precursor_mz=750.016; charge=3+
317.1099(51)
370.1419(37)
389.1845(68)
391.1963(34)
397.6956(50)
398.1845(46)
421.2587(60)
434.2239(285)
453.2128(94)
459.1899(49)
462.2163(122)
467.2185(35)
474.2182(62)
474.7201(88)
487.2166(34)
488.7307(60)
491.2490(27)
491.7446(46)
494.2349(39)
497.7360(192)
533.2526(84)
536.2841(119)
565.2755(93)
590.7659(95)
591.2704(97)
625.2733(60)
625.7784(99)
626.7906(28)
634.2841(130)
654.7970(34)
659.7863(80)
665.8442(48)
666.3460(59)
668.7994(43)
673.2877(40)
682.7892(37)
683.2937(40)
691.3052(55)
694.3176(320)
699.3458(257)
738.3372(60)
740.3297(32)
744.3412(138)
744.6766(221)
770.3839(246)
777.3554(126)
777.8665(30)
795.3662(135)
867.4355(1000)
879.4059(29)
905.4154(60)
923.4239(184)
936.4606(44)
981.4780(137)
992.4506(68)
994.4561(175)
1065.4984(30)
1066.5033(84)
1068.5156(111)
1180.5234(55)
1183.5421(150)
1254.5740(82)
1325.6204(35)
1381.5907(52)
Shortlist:
1. LHDQSE(me)AQAADSNPAYDFVR, likely
2. LHD(me)QSEAQAADSNPAYDFVR, unlikely
Localization is not certain.
Measured neutral mass: 2247.026 Da
Annotation, taking the likeliest candidate: 421.2587 (y3), 536.2841 (y4), 699.3458 (y5), 770.3839 (y6), 867.4355 (y7), 434.2239 (y7 2+), 981.4780 (y8), 491.2490 (y8 2+), 1068.5156 (y9), 1183.5421 (y10), 1254.5740 (y11), 1325.6204 (y12), 494.2349 (b4), 795.3662 (b7), 398.1845 (b7 2+), 923.4239 (b8), 462.2163 (b8 2+), 994.4561 (b9), 497.7360 (b9 2+), 1065.4984 (b10), 533.2526 (b10 2+), 1180.5234 (b11), 590.7659 (b11 2+), 634.2841 (b12 2+), 1381.5907 (b13), 691.3052 (b13 2+), 654.7970 (y12-NH3 2+), 777.3554 (b7-H2O), 389.1845 (b7-H2O 2+), 905.4154 (b8-H2O), 453.2128 (b8-H2O 2+), 488.7307 (b9-H2O 2+), 625.2733 (b12-H2O 2+), 625.7784 (b12-NH3 2+), 682.7892 (b13-NH3 2+), 744.3412 (p-NH3 3+), 317.1099 (int(DSN)), 591.2704 (b11 2+ 13C), 683.2937 (b13-NH3 2+ 13C), 744.6766 (p-NH3 3+ 13C)

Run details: The biological material was derived from Adineta vaga. Recorded for this sample: material: whole animal soluble protein extract. Proteins were proteolysed with trypsin. Recorded on timsTOF Pro.